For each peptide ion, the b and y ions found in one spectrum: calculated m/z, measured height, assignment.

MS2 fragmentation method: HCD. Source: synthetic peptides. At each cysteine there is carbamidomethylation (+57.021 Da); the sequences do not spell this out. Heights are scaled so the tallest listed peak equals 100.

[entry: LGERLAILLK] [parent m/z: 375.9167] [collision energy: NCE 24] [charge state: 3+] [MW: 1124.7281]
peak;m/e;norm. int.;assignment
1;147.1128;7;y1
2;171.1128;1;b2
3;260.1969;5;y2
4;373.2809;3;y3
5;377.2345;1;b7++
6;413.7973;1;y7++
7;478.3186;8;y8++
8;486.3650;2;y4
9;506.8293;100;y9++
10;640.3777;7;b6
11;753.4617;11;b7
12;866.5458;7;b8
END

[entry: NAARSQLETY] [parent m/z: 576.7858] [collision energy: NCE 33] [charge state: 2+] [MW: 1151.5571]
peak;m/e;norm. int.;assignment
1;182.0812;63;y1
2;186.0873;11;b2
3;257.1244;3;b3
4;283.1288;57;y2
5;314.6617;5;b6++
6;371.2037;4;b7++
7;413.2256;9;b4
8;435.7250;2;b8++
9;486.2489;4;b9++
10;500.2576;5;b5
11;628.3162;38;b6
12;741.4002;44;b7
13;870.4428;100;b8
14;896.4472;4;y7
15;967.4843;12;y8
16;971.4905;17;b9
17;1038.5215;3;y9
END

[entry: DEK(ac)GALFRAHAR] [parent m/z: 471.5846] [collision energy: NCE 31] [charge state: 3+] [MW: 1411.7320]
peak;m/e;norm. int.;assignment
1;175.1190;5;y1
2;245.0768;5;b2
3;246.1561;1;y2
4;305.6802;1;y5++
5;379.2144;3;y6++
6;383.2150;1;y3
7;415.1823;5;b3
8;435.7565;7;y7++
9;454.2521;3;y4
10;471.2750;10;y8++
11;499.7858;100;y9++
12;584.8385;58;y10++
13;649.3598;2;y11++
END

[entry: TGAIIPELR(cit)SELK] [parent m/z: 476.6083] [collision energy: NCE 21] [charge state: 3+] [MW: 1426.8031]
peak;m/e;norm. int.;assignment
1;147.1128;4;y1
2;159.0764;8;b2
3;230.1135;8;b3
4;260.1969;6;y2
5;317.1819;3;y5++
6;343.1976;30;b4
7;373.7240;10;y6++
8;456.2816;35;b5
9;476.2715;100;y4
10;476.7767;2;b9++
11;486.7717;38;y8++
12;543.3137;10;y9++
13;553.3344;6;b6
14;633.3566;17;y5
15;682.3770;17;b7
16;746.4407;12;y6
17;795.4611;2;b8
18;875.4833;4;y7
19;972.5360;8;y8
END

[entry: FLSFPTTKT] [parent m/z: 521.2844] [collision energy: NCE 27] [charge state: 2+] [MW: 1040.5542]
peak;m/e;norm. int.;assignment
1;120.0655;3;y1
2;248.1605;4;y2
3;261.1598;32;b2
4;274.1579;2;y5++
5;348.1918;10;b3
6;349.2082;3;y3
7;447.7502;1;y8++
8;450.2558;3;y4
9;547.3086;42;y5
10;694.3770;13;y6
11;781.4091;100;y7
12;894.4931;9;y8
END